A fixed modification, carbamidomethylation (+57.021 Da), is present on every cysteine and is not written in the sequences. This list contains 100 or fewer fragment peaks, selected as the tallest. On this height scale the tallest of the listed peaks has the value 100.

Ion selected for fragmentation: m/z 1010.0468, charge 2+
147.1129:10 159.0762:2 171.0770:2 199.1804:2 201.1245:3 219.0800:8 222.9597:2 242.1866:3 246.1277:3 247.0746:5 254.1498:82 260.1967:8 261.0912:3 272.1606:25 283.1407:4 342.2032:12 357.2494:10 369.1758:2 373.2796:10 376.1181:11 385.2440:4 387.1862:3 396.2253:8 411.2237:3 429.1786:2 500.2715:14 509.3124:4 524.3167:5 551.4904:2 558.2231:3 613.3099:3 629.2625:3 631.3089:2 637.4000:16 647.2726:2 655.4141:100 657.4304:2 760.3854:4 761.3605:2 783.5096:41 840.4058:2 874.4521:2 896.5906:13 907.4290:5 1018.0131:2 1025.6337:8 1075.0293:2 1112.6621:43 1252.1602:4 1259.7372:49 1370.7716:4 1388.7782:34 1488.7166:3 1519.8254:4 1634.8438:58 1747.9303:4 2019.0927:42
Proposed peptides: {"ASLIDMEFSEIKPGQLLK": "99%"}
PTMs: none | Chemical formula: C91H151N21O28S | Precursor error: +1.6 ppm | Share of listed intensity explained: 89% | Backbone bonds with an ion: 14 of 17 | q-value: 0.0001 | Species: Nitrososphaera viennensis | Neutral mass: 2018.079 Da
Interpreted peaks: 655.4141 is y6, 254.1498 is b3-18, 1634.8438 is y14, 1259.7372 is y11, 1112.6621 is y10, 2019.0927 is parent, 783.5096 is y7, 1388.7782 is y12, 272.1606 is b3, 500.2715 is b5, 896.5906 is y8, 342.2032 is LID internal, 376.1181 is DME internal, 357.2494 is a4, 147.1129 is y1, 373.2796 is y3, 396.2253 is PGQL internal, 219.0800 is DM-28 internal, 1025.6337 is y9, 260.1967 is y2, 907.4290 is b8, 247.0746 is DM internal, 1519.8254 is y13, 385.2440 is b4, 283.1407 is PGQ internal, 1370.7716 is y12-18, 1747.9303 is y15, 201.1245 is SL internal, 261.0912 is ME internal, 242.1866 is y2-18, 159.0762 is b2, 631.3089 is b6

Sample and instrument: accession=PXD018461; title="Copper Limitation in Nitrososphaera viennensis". The biological material was derived from Nitrososphaera viennensis EN76. The digesting enzyme was trypsin. Measured on Q Exactive Plus. These are deconvoluted peaks, so an ion of higher charge, the precursor included, can appear at its 1+ m/z.